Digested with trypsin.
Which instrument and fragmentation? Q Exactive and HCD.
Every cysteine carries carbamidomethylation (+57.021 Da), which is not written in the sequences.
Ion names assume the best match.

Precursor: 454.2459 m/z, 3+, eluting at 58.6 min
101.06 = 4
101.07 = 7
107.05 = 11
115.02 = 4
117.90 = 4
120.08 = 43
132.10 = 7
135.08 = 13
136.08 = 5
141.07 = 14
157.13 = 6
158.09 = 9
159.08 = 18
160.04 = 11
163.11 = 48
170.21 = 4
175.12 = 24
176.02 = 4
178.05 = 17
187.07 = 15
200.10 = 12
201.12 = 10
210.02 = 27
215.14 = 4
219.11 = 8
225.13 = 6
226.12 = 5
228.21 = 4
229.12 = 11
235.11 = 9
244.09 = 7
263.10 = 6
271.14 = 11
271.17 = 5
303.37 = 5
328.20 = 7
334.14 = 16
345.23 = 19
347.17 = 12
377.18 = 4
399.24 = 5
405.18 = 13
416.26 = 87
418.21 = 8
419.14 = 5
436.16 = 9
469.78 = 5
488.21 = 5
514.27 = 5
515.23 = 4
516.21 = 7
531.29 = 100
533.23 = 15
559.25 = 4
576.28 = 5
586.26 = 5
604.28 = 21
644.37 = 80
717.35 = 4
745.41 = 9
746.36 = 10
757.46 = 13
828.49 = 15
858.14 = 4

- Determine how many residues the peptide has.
  Length: 13 residues.

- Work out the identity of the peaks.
  y1 175.12
y3 345.23
y4 416.26
y5 531.29
y6 644.37
y7 757.46
y8 828.49
b2 187.07
b3 334.14
b4 405.18
b5 533.23
b6 604.28
b7 717.35
y1-NH3 158.09
y2-NH3 271.17
y3-NH3 328.20
y4-NH3 399.24
y5-NH3 514.27
y9-H2O^2+ 469.78
b5-NH3 516.21
b6-H2O 586.26
a2 159.08
a4 377.18
a6 576.28
int. AQ 200.10
int. LD-CO 201.12
int. FA 219.11
int. LD 229.12
int. DF-CO 235.11
int. DAG 244.09
int. DF 263.10
int. AQA 271.14
int. FAQ 347.17
int. FAQA 418.21
imm. Q 101.07
imm. F 120.08

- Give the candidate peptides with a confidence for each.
  1. ADFAQAILDAGLR [0.99]

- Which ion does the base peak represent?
  It is y5 at m/z 531.29: the last 5 residues (DAGLR), charge 1+.

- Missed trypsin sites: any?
  Missed cleavages: none.

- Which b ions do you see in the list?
  b2, b3, b4, b5, b6 and b7.

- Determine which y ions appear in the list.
  y1, y3, y4, y5, y6, y7 and y8.